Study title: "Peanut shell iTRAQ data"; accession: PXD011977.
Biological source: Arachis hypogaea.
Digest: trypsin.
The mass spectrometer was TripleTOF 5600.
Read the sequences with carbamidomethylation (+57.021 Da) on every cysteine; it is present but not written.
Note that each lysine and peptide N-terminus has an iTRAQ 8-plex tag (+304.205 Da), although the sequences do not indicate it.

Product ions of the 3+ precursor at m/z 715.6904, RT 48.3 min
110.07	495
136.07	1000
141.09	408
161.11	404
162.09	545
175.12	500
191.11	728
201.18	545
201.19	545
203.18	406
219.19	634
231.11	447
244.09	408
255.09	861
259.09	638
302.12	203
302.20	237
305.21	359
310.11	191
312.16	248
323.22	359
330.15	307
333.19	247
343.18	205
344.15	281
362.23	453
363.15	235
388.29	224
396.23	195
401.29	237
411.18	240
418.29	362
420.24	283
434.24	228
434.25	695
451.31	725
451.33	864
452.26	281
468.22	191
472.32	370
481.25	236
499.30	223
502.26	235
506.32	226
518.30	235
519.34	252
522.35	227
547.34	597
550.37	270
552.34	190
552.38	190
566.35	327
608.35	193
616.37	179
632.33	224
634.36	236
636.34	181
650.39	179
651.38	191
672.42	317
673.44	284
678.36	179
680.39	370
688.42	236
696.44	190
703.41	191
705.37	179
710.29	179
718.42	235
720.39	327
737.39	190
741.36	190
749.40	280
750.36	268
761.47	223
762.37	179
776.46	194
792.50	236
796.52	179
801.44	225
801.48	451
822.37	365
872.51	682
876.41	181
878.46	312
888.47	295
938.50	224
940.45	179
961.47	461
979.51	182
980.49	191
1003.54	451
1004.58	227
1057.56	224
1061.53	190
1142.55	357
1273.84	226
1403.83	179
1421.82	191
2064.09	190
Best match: EISDETYMAESIALIR
Est. probability: 99%
Chemical formula: C86[13C]7H153N22[15N]O32S; Calculated mass: 2144.0978 Da; Precursor mass error: -22.6 ppm; Explained intensity: 25%; Backbone bonds with an ion: 13 of 15; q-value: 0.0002; Order not shown by the fragments: S11-I12
Labelled peaks: imm. Y 136.07; y_1 175.12; intact tag 305.21; y_3 401.29; b_1 434.25; y_4 472.32; a_2 519.34; b_2 547.34; b_3-H2O 616.37; b_3 634.36; y_6 672.42; b_4 749.40; y_7 801.48; y_8 872.51; b_5 878.46; b_6-H2O 961.47; b_6 979.51; y_9 1003.54; b_7 1142.55